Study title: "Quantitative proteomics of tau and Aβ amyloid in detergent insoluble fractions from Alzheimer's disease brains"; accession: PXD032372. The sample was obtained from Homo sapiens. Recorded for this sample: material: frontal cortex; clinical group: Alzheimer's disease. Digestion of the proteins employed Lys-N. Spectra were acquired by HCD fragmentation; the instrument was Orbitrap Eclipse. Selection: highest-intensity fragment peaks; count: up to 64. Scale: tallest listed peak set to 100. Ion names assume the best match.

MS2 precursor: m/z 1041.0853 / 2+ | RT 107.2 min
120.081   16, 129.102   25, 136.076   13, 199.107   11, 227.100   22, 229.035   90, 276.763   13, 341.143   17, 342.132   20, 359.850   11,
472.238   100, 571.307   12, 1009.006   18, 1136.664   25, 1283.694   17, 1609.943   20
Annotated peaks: Imm-F at 120.081, int. PE-CO at 199.107, int. PE at 227.100, int. PEN at 341.143, y_4+ at 472.238, y_5+ at 571.307, b_11+ at 1136.664, b_15+ at 1609.943
Best hit: KNLISPDLGVVFLNVPENL - low, 60%; or other - low, 40%